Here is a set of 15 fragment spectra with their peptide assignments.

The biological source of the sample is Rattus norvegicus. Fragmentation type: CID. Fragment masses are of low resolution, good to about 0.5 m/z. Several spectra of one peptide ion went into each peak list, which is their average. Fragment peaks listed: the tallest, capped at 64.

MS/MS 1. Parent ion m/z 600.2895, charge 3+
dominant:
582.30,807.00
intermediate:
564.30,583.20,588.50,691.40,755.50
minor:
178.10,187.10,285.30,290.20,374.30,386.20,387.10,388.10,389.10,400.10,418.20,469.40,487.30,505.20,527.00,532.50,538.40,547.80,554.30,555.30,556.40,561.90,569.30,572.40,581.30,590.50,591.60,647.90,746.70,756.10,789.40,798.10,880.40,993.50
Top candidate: GECQSEGVLFFQGNRK (prob. 90%)
Chemical formula: C77H119N23O25S
Fragment annotation:
  647.90 y11++
  755.50 y13++
  807.00 y14++
  538.40 y14+++
  581.30 y15+++
  187.10 b2
  798.10 y14-H2O++
  590.50 b11-H2O++
  691.40 y12++ or b7

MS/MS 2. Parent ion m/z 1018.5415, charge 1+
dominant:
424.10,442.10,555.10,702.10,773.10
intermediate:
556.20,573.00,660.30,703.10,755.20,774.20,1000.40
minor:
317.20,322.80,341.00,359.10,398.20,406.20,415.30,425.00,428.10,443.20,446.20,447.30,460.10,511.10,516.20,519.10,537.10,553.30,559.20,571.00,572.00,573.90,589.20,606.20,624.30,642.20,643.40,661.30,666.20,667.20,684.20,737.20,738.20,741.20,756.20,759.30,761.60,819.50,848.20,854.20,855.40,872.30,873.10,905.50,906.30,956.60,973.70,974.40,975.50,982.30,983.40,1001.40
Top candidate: (ac)-AGSTTIEAVK (prob. 99%)
Chemical formula: C43H75N11O17
Fragment annotation:
  446.20 y4
  660.30 y6
  460.10 b5
  573.00 b6
  702.10 b7
  773.10 b8
  642.20 y6-H2O
  442.10 b5-H2O
  555.10 b6-H2O
  684.20 b7-H2O
  755.20 b8-H2O
  1000.40 precursor-H2O
  443.20 b5-H2O iso1
  447.30 y4 iso1
  556.20 b6-H2O iso1
  573.90 b6 iso1
  661.30 y6 iso1
  703.10 b7 iso1
  756.20 b8-H2O iso1
  774.20 b8 iso1

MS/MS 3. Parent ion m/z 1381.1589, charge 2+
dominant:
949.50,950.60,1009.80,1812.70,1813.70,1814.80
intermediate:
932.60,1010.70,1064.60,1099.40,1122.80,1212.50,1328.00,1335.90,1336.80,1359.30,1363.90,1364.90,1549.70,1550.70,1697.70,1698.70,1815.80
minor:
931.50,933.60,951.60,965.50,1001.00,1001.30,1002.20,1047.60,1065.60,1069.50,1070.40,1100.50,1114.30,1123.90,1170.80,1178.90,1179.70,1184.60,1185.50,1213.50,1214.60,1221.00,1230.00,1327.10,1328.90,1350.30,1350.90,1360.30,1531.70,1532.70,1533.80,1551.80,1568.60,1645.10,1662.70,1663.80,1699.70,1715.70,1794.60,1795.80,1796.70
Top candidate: C(pyrocam)C(cam)TLPEAQRLPC(cam)VEDYLSAILNR (prob. 90%)
Fragment annotation:
  949.50 y8
  1064.60 y9
  1549.70 y13
  1662.70 y14
  1009.80 y17++
  1122.80 y19++
  1099.40 b9
  1212.50 b10
  1568.60 b13
  1697.70 b14
  1812.70 b15
  931.50 y8-H2O
  1047.60 y9-NH3
  1531.70 y13-H2O
  1532.70 y13-NH3
  1795.80 b15-NH3
  1184.60 a10
  950.60 y8 iso1
  1065.60 y9 iso1
  1100.50 b9 iso1
  1213.50 b10 iso1
  1533.80 y13-NH3 iso1
  1550.70 y13 iso1
  1663.80 y14 iso1
  1698.70 b14 iso1
  1796.70 b15-NH3 iso1
  1813.70 b15 iso1

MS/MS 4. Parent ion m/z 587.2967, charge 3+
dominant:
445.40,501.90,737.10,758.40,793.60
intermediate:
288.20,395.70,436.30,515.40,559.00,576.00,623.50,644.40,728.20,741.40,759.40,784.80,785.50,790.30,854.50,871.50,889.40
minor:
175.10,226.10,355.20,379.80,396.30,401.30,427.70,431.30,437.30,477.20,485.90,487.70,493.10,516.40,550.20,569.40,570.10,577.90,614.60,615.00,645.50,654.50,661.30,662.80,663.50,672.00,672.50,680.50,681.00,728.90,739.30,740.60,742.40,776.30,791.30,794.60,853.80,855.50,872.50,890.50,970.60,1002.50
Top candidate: EEQKQDLNAERLMR (prob. 99%)
Chemical formula: C71H122N24O26S
Fragment annotation:
  175.10 y1
  889.40 y7
  445.40 y7++
  1002.50 y8
  501.90 y8++
  623.50 y10++
  515.40 b4
  758.40 b6
  871.50 b7
  728.20 b12++
  793.60 b13++
  401.30 y3-H2O
  741.40 b6-NH3
  854.50 b7-NH3
  288.20 y2-H2O or y4++
  436.30 b7++ or y7-H2O++
  493.10 b8++ or y8-H2O++
  784.80 b13-H2O++ or b13-NH3++
  516.40 b4 iso1
  742.40 b6-NH3 iso1
  759.40 b6 iso1
  855.50 b7-NH3 iso1
  872.50 b7 iso1
  890.50 y7 iso1

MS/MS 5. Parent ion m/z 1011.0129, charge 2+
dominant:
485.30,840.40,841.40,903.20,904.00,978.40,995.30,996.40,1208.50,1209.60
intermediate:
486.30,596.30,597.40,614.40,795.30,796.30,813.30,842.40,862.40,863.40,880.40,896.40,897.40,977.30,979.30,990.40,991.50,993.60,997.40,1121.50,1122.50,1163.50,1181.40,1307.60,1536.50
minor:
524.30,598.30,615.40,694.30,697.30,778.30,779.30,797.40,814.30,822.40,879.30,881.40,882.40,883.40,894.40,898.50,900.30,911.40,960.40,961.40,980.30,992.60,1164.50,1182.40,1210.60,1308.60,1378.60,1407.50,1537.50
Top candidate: DTPQSNAVSIPAPEEPQLK (prob. 99%)
Chemical formula: C87H141N23O32
Fragment annotation:
  485.30 y4
  614.40 y5
  840.40 y7
  911.40 y8
  1121.50 y10
  1208.50 y11
  1307.60 y12
  1378.60 y13
  903.20 y17++
  813.30 b8
  900.30 b9
  1181.40 b12
  1407.50 b14
  1536.50 b15
  822.40 y7-H2O
  894.40 y8-NH3
  990.40 y9-H2O
  697.30 b7-NH3
  795.30 b8-H2O
  796.30 b8-NH3
  882.40 b9-H2O
  995.30 b10-H2O
  1163.50 b12-H2O
  486.30 y4 iso1
  615.40 y5 iso1
  797.40 b8-NH3 iso1
  814.30 b8 iso1
  841.40 y7 iso1
  991.50 y9-H2O iso1
  996.40 b10-H2O iso1
  1122.50 y10 iso1
  1182.40 b12 iso1
  1209.60 y11 iso1
  1308.60 y12 iso1
  1537.50 b15 iso1

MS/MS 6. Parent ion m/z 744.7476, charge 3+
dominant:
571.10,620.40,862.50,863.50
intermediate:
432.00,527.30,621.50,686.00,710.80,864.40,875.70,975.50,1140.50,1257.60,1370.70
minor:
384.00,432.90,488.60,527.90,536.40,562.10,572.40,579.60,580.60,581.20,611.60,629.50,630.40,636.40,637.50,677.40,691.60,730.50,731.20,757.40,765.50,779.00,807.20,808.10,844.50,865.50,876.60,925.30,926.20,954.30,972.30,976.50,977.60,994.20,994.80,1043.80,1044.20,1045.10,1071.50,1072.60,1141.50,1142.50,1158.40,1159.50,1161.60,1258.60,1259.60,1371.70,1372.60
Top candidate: ELHTHM(ox)PLVQVSLLSIRRS (prob. 90%)
Chemical formula: C97H166N30O28S
Fragment annotation:
  844.50 y7
  1257.60 y11
  629.50 y11++
  862.50 b7
  432.00 b7++
  975.50 b8
  488.60 b8++
  620.40 y11-H2O++
  686.00 y12++ or b12-H2O++
  1370.70 y12 or b12-H2O
  863.50 b7 iso1
  976.50 b8 iso1
  1258.60 y11 iso1

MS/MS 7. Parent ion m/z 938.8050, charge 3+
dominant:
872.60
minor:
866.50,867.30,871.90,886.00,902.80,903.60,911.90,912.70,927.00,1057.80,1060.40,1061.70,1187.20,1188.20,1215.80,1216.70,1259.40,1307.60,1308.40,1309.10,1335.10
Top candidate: AEPSGGSDNGAQEVVKDILEDVVTSAVK (prob. 90%)
Chemical formula: C118H196N32O47
Fragment annotation:
  1060.40 y10
  872.60 y16++
  1215.80 y24++
  1307.60 y26++

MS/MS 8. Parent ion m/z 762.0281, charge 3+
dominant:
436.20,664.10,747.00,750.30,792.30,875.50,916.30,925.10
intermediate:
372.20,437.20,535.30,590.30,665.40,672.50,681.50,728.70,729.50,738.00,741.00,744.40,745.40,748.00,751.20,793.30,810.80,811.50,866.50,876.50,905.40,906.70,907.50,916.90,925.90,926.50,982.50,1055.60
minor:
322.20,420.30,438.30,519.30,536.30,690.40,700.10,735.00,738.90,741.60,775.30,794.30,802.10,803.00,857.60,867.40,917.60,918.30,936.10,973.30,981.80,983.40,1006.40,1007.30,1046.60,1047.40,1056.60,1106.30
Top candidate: EC(cam)HPPVAEALSSTLQEVNM(ox)R (prob. 90%)
Chemical formula: C94H154N28O34S2
Fragment annotation:
  322.20 y2
  436.20 y3
  535.30 y4
  664.10 y5
  792.30 y6
  905.40 y7
  1006.40 y8
  690.40 b13++
  747.00 b14++
  810.80 b15++
  875.50 b16++
  925.10 b17++
  981.80 b18++
  1055.60 b19++
  775.30 y6-NH3
  681.50 b13-H2O++
  738.00 b14-H2O++
  802.10 b15-H2O++
  866.50 b16-H2O++
  1046.60 b19-H2O++
  437.20 y3 iso1
  536.30 y4 iso1
  793.30 y6 iso1

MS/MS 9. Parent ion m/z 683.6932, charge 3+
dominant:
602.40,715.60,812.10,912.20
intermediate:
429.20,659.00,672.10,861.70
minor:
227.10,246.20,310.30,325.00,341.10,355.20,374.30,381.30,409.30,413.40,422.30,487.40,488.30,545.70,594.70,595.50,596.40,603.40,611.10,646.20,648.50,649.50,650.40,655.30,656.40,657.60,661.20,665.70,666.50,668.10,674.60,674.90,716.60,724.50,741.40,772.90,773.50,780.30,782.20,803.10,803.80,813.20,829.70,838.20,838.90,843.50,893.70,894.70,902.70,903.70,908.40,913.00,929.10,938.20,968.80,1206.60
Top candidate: AYVPLDSPPTVPPLPNESR (prob. 85%)
Chemical formula: C93H145N23O29
Fragment annotation:
  602.40 y5
  812.10 y7
  843.50 b8
  668.10 b13++
  724.50 b14++
  772.90 b15++
  829.70 b16++
  938.20 b18++
  487.40 y4-H2O
  659.00 b13-H2O++
  929.10 b18-H2O++
  715.60 y6 or b14-H2O++
  603.40 y5 iso1
  813.20 y7 iso1

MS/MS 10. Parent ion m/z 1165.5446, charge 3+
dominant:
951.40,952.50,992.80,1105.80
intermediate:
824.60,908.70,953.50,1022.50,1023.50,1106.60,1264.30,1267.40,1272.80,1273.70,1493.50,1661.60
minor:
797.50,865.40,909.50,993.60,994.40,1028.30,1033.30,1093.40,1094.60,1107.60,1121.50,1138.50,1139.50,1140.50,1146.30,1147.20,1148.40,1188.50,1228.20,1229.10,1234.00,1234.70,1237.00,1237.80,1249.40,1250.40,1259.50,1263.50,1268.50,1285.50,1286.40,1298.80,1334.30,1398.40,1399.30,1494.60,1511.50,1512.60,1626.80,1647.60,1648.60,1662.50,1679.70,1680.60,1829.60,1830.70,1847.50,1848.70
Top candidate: EPEKSEGAAEEQPEPAPAPEQEAAAPGPAAGGEAPK (prob. 90%)
Chemical formula: C148H228N40O58
Fragment annotation:
  797.50 y9
  951.40 y11
  1022.50 y12
  1093.40 y13
  1647.60 y18
  824.60 y18++
  908.70 y20++
  992.80 y22++
  1105.80 y24++
  1234.00 y26++
  1298.80 y27++
  1334.30 y28++
  1285.50 b12
  1511.50 b14
  1679.70 b16
  1237.00 b24++
  1272.80 b25++
  1139.50 b11-H2O
  1267.40 b12-H2O
  1493.50 b14-H2O
  1661.60 b16-H2O
  1263.50 b25-H2O++
  952.50 y11 iso1
  1023.50 y12 iso1
  1094.60 y13 iso1
  1286.40 b12 iso1
  1512.60 b14 iso1
  1648.60 y18 iso1
  1662.50 b16-H2O iso1
  1680.60 b16 iso1

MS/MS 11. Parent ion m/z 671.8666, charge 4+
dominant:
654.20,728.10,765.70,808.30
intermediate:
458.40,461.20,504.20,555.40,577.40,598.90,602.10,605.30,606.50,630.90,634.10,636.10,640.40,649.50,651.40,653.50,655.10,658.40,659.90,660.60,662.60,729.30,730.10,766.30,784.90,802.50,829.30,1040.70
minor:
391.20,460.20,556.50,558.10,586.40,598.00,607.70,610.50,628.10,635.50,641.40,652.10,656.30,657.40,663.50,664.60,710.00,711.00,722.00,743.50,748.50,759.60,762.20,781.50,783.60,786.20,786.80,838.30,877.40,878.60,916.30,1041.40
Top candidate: DFQLFGSPLGKDLLFKDSAFGLLR (prob. 99%)
Chemical formula: C127H194N30O34
Fragment annotation:
  458.40 y4
  605.30 y5
  878.60 y8
  577.40 y10++
  634.10 y11++
  728.10 y20+++
  765.70 y21+++
  808.30 y22+++
  391.20 b3
  651.40 b5
  653.50 b12++
  710.00 b13++
  1040.70 b19++
  658.40 y6-H2O
  504.20 b4 or y9++

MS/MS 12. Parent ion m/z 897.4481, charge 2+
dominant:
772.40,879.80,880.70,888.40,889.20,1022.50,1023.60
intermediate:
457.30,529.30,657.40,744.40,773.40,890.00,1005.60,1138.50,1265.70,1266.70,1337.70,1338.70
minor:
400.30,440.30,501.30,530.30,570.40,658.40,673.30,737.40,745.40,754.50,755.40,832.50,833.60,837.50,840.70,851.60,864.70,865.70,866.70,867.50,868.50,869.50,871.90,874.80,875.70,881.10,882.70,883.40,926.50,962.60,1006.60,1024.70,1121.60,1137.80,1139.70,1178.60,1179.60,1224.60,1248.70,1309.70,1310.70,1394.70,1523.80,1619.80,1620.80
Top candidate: GGREESGVPGPNSLPANR (prob. 99%)
Chemical formula: C73H120N26O27
Fragment annotation:
  457.30 y4
  570.40 y5
  657.40 y6
  868.50 y8
  1022.50 y10
  1121.60 y11
  1178.60 y12
  1265.70 y13
  1394.70 y14
  1523.80 y15
  840.70 y16++
  400.30 b4
  529.30 b5
  673.30 b7
  772.40 b8
  926.50 b10
  1224.60 b13
  1337.70 b14
  1619.80 b17
  440.30 y4-NH3
  1248.70 y13-NH3
  755.40 b8-NH3
  501.30 a5
  744.40 a8
  1309.70 a14
  1005.60 b11-H2O or y10-NH3
  888.40 precursor-H2O++
  530.30 b5 iso1
  658.40 y6 iso1
  773.40 b8 iso1
  1179.60 y12 iso1
  1266.70 y13 iso1
  1338.70 b14 iso1
  1620.80 b17 iso1

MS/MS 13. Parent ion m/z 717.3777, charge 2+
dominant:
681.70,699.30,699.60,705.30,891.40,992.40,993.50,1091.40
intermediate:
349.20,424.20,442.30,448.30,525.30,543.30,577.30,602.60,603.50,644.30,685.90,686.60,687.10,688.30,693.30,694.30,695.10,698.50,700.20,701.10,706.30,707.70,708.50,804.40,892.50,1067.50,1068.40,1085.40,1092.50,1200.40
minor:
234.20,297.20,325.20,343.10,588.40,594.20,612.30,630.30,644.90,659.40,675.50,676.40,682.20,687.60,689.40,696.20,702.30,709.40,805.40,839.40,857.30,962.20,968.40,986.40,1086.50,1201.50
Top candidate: AGTIVTSVQEVDSK (prob. 99%)
Chemical formula: C60H104N16O24
Fragment annotation:
  234.20 y2
  349.20 y3
  448.30 y4
  577.30 y5
  705.30 y6
  804.40 y7
  891.40 y8
  992.40 y9
  1091.40 y10
  681.70 y13++
  343.10 b4
  442.30 b5
  543.30 b6
  630.30 b7
  857.30 b9
  986.40 b10
  1085.40 b11
  1200.40 b12
  688.30 y6-NH3
  325.20 b4-H2O
  424.20 b5-H2O
  525.30 b6-H2O
  612.30 b7-H2O
  839.40 b9-H2O
  968.40 b10-H2O
  1067.50 b11-H2O
  708.50 precursor-H2O++
  689.40 y6-NH3 iso1
  706.30 y6 iso1
  805.40 y7 iso1
  892.50 y8 iso1
  993.50 y9 iso1
  1068.40 b11-H2O iso1
  1086.50 b11 iso1
  1092.50 y10 iso1
  1201.50 b12 iso1

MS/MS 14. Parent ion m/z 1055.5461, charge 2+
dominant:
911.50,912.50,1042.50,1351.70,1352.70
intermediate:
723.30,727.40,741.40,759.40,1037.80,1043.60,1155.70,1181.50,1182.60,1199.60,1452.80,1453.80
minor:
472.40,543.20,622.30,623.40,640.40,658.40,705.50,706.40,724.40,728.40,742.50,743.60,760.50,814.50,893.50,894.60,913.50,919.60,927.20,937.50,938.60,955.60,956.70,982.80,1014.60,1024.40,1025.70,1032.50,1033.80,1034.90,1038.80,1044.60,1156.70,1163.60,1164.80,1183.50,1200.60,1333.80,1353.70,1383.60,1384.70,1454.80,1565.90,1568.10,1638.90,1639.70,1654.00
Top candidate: EQLSSLTPVLMPSPSAGPGNK (prob. 99%)
Chemical formula: C91H152N24O31S
Fragment annotation:
  472.40 y5
  543.20 y6
  727.40 y8
  814.50 y9
  911.50 y10
  1042.50 y11
  1155.70 y12
  1351.70 y14
  1452.80 y15
  1565.90 y16
  927.20 y19++
  658.40 b6
  759.40 b7
  955.60 b9
  1199.60 b11
  1383.60 b13
  1638.90 b16
  893.50 y10-H2O
  1333.80 y14-H2O
  640.40 b6-H2O
  741.40 b7-H2O
  937.50 b9-H2O
  1181.50 b11-H2O
  728.40 y8 iso1
  760.50 b7 iso1
  894.60 y10-H2O iso1
  912.50 y10 iso1
  956.70 b9 iso1
  1043.60 y11 iso1
  1156.70 y12 iso1
  1200.60 b11 iso1
  1352.70 y14 iso1
  1384.70 b13 iso1
  1453.80 y15 iso1

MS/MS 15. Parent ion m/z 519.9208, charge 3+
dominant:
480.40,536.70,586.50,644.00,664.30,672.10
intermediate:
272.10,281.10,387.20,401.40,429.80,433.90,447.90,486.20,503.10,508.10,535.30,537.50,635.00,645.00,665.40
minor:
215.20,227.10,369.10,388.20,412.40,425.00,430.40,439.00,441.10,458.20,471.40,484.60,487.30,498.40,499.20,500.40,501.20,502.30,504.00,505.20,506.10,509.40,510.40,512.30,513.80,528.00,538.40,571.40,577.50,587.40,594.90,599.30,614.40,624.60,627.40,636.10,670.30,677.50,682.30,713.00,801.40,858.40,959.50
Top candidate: C(pyrocam)KDVLTGHEFNVR (prob. 99%)
Fragment annotation:
  535.30 y4
  664.30 y5
  801.40 y6
  401.40 y6++
  858.40 y7
  959.50 y8
  480.40 y8++
  536.70 y9++
  586.50 y10++
  644.00 y11++
  272.10 b2
  387.20 b3
  486.20 b4
  599.30 b5
  447.90 b8++
  512.30 b9++
  528.00 y9-H2O++
  635.00 y11-H2O++
  369.10 b3-H2O
  682.30 b6-H2O
  429.80 y7++ or y11+++
  577.50 y10-H2O++ or b10-NH3++
  487.30 b4 iso1
  665.40 y5 iso1